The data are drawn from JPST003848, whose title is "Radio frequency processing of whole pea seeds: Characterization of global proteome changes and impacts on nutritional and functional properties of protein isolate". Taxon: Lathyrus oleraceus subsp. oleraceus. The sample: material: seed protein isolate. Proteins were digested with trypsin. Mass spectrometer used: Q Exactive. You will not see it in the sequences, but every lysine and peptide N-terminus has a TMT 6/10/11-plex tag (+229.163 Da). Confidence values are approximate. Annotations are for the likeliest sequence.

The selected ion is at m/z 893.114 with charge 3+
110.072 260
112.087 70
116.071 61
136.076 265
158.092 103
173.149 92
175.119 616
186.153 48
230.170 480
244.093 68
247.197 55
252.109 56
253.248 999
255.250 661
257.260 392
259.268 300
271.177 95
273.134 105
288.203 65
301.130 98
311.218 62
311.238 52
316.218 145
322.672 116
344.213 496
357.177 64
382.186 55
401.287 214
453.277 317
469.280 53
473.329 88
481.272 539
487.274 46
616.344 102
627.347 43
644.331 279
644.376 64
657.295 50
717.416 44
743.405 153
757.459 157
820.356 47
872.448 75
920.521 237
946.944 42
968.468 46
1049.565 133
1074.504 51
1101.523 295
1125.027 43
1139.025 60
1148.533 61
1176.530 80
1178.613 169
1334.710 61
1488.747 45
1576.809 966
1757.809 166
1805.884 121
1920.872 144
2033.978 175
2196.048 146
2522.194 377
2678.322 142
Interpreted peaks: {"175.119": "y1+ +R", "288.203": "y2+ +I", "401.287": "y3+ +L", "644.376": "y5+ +NE", "757.459": "y6+ +I", "920.521": "y7+ +Y", "1049.565": "y8+ +E", "1178.613": "y9+ +E", "1334.710": "y10+ +R", "1576.809": "y13+ +AGN", "1805.884": "y16+ +GGD", "344.213": "b1+ +N", "481.272": "b2+ +H", "644.331": "b3+ +Y", "322.672": "b3++", "743.405": "b4+ +V", "872.448": "b5+ +E", "1101.523": "b8+ +GGD", "1757.809": "b14+", "1920.872": "b15+ +Y", "1074.504": "b17++ +IN", "1139.025": "b18++ +E", "158.092": "y1-NH3+", "271.177": "y2-NH3+", "627.347": "y5-NH3+", "1488.747": "y12-NH3+", "316.218": "a1+", "453.277": "a2+", "616.344": "a3+", "244.093": "int(NE)", "273.134": "int(HY-CO)", "301.130": "int(HY)", "357.177": "int(INE)", "110.072": "imm(H)", "112.087": "imm(R-NH3)", "136.076": "imm(Y)", "230.170": "tag ion"}
ID: NHYVEGGDAGNREEYINELIR [confident, 99%]
Formula: C112[13C]4H178N33[15N]O39
Calculated monoisotopic mass: 2676.3095 Da
Intensity explained: 64%
Source protein: 60S ribosomal protein L7-4 (KIW84_013959, A0A9D5GYW1)
Protein's organism: Pisum sativum
Precursor neutral mass: 2676.320 Da
Order not fixed by the main ion series: G6-D8, A9-N11